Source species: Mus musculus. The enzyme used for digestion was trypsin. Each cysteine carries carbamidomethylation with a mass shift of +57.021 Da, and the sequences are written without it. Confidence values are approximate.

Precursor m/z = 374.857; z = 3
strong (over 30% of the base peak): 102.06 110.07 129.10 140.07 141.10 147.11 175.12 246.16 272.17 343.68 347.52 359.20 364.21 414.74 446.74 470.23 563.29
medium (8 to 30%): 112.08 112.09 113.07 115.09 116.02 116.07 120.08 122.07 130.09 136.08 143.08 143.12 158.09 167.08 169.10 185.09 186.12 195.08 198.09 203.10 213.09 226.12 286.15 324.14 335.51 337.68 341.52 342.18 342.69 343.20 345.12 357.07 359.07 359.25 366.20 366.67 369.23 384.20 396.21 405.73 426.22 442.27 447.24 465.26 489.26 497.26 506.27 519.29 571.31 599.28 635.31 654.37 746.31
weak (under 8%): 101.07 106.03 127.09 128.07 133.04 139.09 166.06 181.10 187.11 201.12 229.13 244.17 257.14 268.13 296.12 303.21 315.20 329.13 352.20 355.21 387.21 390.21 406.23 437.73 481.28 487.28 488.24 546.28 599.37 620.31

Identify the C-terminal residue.
The residue is arginine (R).

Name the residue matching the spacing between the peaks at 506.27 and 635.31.
Measured gap 129.04 versus residue mass 129.04: a match to glutamate (E).

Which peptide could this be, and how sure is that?
ETTREM(ox)IAR - 99%

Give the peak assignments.
175.12 y1; 246.16 y2; 506.27 y4; 635.31 y5; 396.21 y6²⁺; 446.74 y7²⁺; 497.26 y8²⁺; 488.24 b4; 158.09 y1-NH3; 229.13 y2-NH3; 442.27 y4-CH4SO; 489.26 y4-NH3; 364.21 y6-CH4SO²⁺; 387.21 y6-H2O²⁺; 414.74 y7-CH4SO²⁺; 437.73 y7-H2O²⁺; 465.26 y8-CH4SO²⁺; 213.09 b2-H2O; 470.23 b4-H2O; 599.28 b5-H2O; 746.31 b6-H2O; 102.06 a1; 203.10 a2; 112.09 imm R-NH3

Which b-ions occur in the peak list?
b4.

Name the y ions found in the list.
y1, y2, y4, y5, y6, y7 and y8.

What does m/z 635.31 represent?
What appears at m/z 635.31 is y5, namely the last 5 residues (EMIAR), charge 1+.

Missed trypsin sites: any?
The enzyme failed to cut after R4, giving a count of 1.